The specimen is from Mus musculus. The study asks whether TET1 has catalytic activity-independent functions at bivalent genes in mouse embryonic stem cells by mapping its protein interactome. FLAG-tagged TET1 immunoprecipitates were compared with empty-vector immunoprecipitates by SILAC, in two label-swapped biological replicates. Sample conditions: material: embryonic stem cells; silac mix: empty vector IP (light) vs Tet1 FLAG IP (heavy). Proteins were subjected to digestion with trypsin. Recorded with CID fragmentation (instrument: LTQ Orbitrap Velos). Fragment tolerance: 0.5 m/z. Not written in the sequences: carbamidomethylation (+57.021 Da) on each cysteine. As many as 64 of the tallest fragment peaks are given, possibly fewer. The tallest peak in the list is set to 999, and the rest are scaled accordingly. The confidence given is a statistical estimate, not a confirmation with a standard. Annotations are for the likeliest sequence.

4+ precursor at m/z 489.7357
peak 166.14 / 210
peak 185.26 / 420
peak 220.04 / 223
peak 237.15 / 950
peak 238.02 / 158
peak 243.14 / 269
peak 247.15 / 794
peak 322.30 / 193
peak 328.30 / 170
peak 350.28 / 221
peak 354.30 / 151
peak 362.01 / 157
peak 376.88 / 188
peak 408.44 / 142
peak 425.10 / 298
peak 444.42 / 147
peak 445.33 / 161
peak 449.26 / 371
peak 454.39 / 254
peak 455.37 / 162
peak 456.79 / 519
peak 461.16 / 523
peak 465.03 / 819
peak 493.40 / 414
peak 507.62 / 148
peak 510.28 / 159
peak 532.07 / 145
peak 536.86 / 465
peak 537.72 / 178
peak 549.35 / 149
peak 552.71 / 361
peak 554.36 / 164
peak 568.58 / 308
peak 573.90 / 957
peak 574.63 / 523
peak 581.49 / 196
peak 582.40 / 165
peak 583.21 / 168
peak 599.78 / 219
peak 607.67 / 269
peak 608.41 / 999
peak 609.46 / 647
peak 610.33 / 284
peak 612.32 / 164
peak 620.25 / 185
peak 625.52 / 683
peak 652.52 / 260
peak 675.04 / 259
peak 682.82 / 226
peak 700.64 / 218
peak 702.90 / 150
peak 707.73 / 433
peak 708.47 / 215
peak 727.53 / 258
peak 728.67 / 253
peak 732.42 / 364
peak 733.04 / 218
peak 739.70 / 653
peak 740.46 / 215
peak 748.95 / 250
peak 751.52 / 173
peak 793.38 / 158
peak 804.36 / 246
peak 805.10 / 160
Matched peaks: 185.26 y1, 322.30 y2, 493.40 y4, 608.41 y5, 354.30 y6²⁺, 536.86 y9²⁺, 739.70 y13²⁺, 237.15 b2, 350.28 b3, 625.52 b11²⁺, 675.04 b12²⁺, 732.42 b13²⁺
Proposed peptide: VHLENM[Oxidation]GSHDIVDGNHR[Label:13C(6)15N(4)]
Probability correct: 99%
Modified residues: oxidation on M6 and a heavy SILAC label on R17 | Order not fixed by the main ion series: V1-H2, N5-S8, H9-I11, G14-N15